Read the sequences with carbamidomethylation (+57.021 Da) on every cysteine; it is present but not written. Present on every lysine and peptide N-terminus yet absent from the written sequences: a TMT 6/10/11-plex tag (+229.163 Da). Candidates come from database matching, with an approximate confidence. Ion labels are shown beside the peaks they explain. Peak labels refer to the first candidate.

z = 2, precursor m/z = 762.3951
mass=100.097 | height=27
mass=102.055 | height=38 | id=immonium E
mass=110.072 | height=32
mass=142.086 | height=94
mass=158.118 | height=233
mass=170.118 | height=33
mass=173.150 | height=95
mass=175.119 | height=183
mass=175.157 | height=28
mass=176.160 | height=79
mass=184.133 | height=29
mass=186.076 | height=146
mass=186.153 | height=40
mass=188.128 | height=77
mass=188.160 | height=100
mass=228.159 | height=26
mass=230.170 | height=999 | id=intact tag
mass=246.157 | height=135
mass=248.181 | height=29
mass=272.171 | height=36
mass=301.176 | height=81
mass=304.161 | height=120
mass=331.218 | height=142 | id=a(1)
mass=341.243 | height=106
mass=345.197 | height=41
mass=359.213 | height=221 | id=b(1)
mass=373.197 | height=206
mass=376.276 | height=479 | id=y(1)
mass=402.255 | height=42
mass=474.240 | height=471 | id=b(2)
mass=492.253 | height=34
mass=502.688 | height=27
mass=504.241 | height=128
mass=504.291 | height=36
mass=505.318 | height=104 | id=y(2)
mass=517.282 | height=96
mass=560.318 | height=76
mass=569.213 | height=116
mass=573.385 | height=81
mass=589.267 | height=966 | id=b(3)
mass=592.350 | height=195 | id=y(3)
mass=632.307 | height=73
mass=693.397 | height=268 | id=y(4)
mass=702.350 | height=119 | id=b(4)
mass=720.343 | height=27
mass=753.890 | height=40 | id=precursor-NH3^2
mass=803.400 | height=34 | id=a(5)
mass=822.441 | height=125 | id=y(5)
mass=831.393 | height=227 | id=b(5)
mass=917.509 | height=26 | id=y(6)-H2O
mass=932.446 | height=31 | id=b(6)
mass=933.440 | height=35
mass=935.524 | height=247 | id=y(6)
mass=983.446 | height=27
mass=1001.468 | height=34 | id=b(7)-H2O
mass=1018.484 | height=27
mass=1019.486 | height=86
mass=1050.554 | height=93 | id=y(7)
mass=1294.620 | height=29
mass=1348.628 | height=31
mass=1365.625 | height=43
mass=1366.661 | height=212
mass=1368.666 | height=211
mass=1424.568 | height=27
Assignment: EDDLETSEK
Certainty: confident, 99%
Alternative assignments: none
Mods: only the fixed ones | Mass error: -0.8 ppm | Intensity explained: 59% | Bonds covered: 8 of 8 | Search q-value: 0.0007 | Protein: A-kinase anchor protein 12 (Akap12, Q9WTQ5) | Protein positions: 305-313 | Precursor neutral mass: 1522.776 Da

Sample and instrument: The sample was sourced from Mus musculus. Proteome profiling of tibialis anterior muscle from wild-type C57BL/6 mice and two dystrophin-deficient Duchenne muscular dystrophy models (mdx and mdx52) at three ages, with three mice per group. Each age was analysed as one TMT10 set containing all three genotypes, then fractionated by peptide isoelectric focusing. Sample conditions: strain: C57BL/6 background; material: tibialis anterior muscle; health: mixed: healthy and Duchenne muscular dystrophy models; multiplexed genotypes: wild type, mdx, mdx52 (3 mice each); fraction: IEF fraction 07. The peptides result from digestion with trypsin. Mass spectrometer: Q Exactive. Fragmentation method: HCD.